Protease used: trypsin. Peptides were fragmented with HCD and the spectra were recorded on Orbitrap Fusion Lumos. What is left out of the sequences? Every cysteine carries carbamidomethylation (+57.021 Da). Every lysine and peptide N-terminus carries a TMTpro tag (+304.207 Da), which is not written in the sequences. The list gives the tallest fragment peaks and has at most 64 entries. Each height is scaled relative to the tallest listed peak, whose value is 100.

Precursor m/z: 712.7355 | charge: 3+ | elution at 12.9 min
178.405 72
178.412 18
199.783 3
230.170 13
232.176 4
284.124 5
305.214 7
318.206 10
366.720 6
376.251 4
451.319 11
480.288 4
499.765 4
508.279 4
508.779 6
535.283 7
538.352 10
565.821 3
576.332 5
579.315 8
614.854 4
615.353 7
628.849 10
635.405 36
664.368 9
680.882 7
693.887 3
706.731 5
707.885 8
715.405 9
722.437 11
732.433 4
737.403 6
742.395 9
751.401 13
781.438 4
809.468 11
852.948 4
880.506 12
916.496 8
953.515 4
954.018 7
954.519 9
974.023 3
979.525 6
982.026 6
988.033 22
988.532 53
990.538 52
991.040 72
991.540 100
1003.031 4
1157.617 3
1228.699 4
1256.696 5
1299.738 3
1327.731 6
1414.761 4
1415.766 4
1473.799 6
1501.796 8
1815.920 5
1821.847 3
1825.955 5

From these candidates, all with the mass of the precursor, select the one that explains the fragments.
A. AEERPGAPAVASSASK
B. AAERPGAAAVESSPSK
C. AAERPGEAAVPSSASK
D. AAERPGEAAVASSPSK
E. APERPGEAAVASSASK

Pick D, AAERPGEAAVASSPSK. Ion matches (b and y): 4 for A, 16 for B, 12 for C, 22 for D and 3 for E.

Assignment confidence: high
Annotated peaks: 635.405 y(3), 751.401 b(13)++, 880.506 y(6), 722.437 y(4), 809.468 y(5), 451.319 y(1), 318.206 y(3)++, 628.849 b(10)++, 538.352 y(2), 742.395 b(13)-H2O++, 715.405 b(4)-NH3, 664.368 b(11)++, 1501.796 b(13), 579.315 b(9)++, 707.885 b(12)++, 305.214 whole tag, 535.283 b(8)-NH3++, 1473.799 a(13), 1327.731 b(11), 366.720 b(4)++, 284.124 internal PGE, 576.332 b(3), 1256.696 b(10), 706.731 parent-H2O+++, 499.765 b(7)-NH3++, 1415.766 b(12) isotope, 1228.699 a(10), 732.433 b(4), 1414.761 b(12), 376.251 b(1), 508.279 b(7)++, 1157.617 b(9), 693.887 y(12)-H2O++, 1299.738 a(11)